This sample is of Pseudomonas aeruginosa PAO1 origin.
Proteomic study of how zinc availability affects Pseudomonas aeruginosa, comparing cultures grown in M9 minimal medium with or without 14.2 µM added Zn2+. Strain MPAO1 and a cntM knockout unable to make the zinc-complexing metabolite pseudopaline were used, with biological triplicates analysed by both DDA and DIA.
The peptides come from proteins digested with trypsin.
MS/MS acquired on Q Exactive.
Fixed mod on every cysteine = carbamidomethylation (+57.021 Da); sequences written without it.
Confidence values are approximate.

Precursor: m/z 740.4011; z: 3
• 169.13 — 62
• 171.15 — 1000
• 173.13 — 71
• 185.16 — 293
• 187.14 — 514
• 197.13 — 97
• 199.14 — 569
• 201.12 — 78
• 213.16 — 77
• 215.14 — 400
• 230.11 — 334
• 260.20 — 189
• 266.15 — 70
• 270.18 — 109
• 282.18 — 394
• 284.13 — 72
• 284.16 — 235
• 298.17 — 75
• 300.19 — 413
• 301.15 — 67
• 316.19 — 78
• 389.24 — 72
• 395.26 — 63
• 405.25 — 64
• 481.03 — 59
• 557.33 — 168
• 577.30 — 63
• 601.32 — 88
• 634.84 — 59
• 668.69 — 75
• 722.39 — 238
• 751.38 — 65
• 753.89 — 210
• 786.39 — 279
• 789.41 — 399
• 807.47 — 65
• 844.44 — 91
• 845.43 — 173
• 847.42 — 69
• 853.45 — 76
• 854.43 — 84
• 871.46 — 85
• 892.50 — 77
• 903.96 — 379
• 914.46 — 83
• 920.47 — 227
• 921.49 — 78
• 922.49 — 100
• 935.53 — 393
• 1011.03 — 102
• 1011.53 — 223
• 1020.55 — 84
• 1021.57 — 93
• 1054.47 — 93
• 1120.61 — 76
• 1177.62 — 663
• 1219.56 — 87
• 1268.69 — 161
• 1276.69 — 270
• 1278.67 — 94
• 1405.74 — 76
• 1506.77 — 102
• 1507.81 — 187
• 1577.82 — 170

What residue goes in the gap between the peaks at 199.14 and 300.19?
It works out to 101.05, which fits threonine (T) (residue mass 101.05).

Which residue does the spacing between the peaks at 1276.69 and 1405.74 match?
A difference of 129.05 is observed; it matches glutamate (E), residue mass 129.04.

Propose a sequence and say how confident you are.
VVTLTQATEVGTVYRPDELK
Chance of being right: 99%

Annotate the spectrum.
260.20: y2 | 389.24: y3 | 601.32: y5 | 920.47: y7 | 1120.61: y9 | 1177.62: y10 | 1276.69: y11 | 1405.74: y12 | 1506.77: y13 | 753.89: y13^2 | 1577.82: y14 | 789.41: y14^2 | 853.45: y15^2 | 903.96: y16^2 | 1011.03: y18^2 | 199.14: b2 | 300.19: b3 | 844.44: y15-H2O^2 | 282.18: b3-H2O | 395.26: b4-H2O | 171.15: a2 | 173.13: internal-VT-CO | 187.14: internal-TL-CO | 197.13: internal-TL-H2O | 201.12: internal-VT | 215.14: internal-TL | 230.11: internal-TQ | 298.17: internal-TLT-H2O | 301.15: internal-TQA | 316.19: internal-TLT | 1011.53: y18^2 iso1
Further peaks fit a co-eluting peptide: LVGYLGALHPELAK (2+, m/z 740.93): 213.16: b2 | 270.18: b3 | 557.33: y5 | 807.47: y7 | 935.53: y9 | 1268.69: y12